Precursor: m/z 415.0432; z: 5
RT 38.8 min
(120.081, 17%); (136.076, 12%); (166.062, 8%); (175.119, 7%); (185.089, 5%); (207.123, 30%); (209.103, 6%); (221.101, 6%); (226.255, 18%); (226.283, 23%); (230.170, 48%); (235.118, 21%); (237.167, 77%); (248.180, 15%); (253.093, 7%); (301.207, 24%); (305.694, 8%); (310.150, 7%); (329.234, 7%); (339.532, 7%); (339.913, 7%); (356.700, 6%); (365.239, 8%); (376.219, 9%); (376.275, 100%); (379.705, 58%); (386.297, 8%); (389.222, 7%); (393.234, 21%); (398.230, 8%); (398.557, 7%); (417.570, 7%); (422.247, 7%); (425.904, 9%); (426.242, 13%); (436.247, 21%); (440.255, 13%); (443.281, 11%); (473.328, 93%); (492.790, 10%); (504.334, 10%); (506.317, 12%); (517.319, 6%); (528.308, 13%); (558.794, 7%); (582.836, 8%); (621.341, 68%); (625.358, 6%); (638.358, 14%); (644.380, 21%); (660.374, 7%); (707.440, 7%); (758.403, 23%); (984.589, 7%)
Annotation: y1 at 376.28, y2 at 473.33, y2++ at 237.17, y3++ at 305.69, y4 at 707.44, y7+++ at 339.53, b1 at 393.23, b2 at 506.32, b3 at 621.34, b4 at 758.40, b4++ at 379.71, b5++ at 436.25, b6++ at 492.79, b7++ at 528.31, b8+++ at 398.23, b9-H2O++ at 638.36, a1 at 365.24, int. PH-CO at 207.12, int. AH at 209.10, int. PH at 235.12, int. DH at 253.09, int. AHT at 310.15, Imm-Y at 136.08, intact tag at 230.17
Match: [TMT6plex]-YLDHLLAHTAPHPK[TMT6plex] 0.99
Monoisotopic mass: 2070.1780 Da | Cleavages seen: 12 of 13 | Taxon: Homo sapiens | Measured neutral mass: 2070.180 Da | Residues the ladder does not order: T9-A10

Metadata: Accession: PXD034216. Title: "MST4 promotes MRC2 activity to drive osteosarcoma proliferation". The analysed material came from Homo sapiens. enzyme=trypsin. Note that the data were acquired on Orbitrap Fusion with HCD fragmentation.